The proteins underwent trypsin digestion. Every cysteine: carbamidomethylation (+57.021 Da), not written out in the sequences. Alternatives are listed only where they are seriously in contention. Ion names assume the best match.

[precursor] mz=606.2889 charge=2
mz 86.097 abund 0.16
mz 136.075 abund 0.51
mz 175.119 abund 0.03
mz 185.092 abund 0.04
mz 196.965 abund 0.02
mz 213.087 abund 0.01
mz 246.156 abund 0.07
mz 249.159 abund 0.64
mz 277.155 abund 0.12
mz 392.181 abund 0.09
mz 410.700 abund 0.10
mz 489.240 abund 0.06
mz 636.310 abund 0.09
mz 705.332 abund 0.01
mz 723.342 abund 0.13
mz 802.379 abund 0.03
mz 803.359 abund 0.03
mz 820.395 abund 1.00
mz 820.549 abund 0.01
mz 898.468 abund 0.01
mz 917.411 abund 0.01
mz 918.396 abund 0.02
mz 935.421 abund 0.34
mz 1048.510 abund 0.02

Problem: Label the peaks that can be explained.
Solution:
175.119 y1 +R
246.156 y2 +A
636.310 y5 +FNE
820.395 y7 +PS
410.700 y7++
935.421 y8 +D
1048.510 y9 +I
277.155 b2 +YI
392.181 b3 +D
489.240 b4 +P
723.342 b6 +SF
802.379 y7-H2O
803.359 y7-NH3
917.411 y8-H2O
918.396 y8-NH3
705.332 b6-H2O
249.159 a2
185.092 PS internal
213.087 DP internal
86.097 immonium L/I
136.075 immonium Y

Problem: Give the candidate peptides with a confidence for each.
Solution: YIDPSFNEAR
Posterior probability: 99%

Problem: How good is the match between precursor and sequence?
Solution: The expected m/z is 606.2882, making the error +1.2 ppm.

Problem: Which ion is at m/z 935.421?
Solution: m/z 935.421: y8, the last 8 residues (DPSFNEAR), charge 1+.

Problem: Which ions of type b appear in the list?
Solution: b2, b3, b4 and b6.